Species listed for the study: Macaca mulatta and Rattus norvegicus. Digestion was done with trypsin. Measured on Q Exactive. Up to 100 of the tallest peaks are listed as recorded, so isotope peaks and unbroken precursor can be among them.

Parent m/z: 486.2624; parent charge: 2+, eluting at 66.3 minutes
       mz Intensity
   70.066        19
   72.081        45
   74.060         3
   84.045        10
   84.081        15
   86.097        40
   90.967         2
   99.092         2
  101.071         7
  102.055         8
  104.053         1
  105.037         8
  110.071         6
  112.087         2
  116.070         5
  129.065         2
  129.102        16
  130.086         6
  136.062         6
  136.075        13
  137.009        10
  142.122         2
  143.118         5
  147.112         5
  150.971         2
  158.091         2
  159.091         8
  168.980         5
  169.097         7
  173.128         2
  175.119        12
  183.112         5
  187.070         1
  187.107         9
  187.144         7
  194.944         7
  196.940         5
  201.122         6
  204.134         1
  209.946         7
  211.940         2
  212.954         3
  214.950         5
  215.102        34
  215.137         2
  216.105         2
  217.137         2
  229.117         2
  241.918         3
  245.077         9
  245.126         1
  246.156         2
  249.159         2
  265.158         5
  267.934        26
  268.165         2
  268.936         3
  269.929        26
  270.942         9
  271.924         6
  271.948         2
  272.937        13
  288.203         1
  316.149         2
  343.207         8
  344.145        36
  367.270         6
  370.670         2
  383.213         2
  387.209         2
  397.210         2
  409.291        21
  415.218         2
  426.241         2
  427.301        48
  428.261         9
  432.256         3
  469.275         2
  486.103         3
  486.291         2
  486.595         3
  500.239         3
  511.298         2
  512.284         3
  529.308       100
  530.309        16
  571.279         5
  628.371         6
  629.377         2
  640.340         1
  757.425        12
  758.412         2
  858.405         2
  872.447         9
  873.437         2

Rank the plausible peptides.
VDEVPGLSR
Confidence in the match: 99%

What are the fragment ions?
70.066 = P immonium; 72.081 = V immonium; 84.045 = E-H2O immonium; 86.097 = L/I immonium; 102.055 = E immonium; 112.087 = R-NH3 immonium; 158.091 = y1-NH3+; 173.128 = int LS-CO; 175.119 = y1+; 183.112 = int LS-H2O; 187.107 = a2+; 201.122 = int LS; 215.102 = b2+; 216.105 = b2+ iso1; 229.117 = int EV; 245.077 = int DE; 245.126 = y2-NH3+; 265.158 = y5++; 268.165 = int PGL; 316.149 = a3+; 344.145 = b3+; 432.256 = y4+; 511.298 = y5-H2O+; 512.284 = y5-NH3+; 529.308 = y5+; 530.309 = y5+ iso1; 628.371 = y6+; 629.377 = y6+ iso1; 757.425 = y7+; 872.447 = y8+